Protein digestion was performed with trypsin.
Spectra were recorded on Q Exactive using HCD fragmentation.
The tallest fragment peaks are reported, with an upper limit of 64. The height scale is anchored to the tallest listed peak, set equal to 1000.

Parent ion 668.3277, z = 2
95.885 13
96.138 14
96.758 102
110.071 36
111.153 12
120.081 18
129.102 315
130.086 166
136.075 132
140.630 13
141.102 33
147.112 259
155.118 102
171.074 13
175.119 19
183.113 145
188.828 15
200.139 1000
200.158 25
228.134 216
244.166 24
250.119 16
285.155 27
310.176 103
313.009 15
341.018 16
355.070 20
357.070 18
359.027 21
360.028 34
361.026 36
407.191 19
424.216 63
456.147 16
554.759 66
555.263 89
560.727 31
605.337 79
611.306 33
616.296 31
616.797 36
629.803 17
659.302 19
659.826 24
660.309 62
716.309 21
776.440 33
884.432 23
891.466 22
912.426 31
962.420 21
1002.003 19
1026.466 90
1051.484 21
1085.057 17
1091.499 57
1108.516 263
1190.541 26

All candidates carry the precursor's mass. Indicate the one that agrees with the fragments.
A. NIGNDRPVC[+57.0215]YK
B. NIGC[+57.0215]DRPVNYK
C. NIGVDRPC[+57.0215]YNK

Best fit: B
b and y ions with a match: 9 for A, 15 for B and 9 for C.

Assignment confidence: 99%
Fragment matches:
a2+ 200.139
y1-H2O+ 129.102
y9+ 1108.516
y1+ 147.112
b2+ 228.134
y1-NH3+ 130.086
Y immonium 136.075
y2+ 310.176
b9+ 1026.466
y9++ isotope 555.263
y9++ 554.759
y3+ 424.216
y9-NH3+ 1091.499
y6+ 776.440
y10++ 611.306
b8+ 912.426
b3+ 285.155
y7+ 891.466
b6+ 716.309
y8+ 1051.484
b7++ 407.191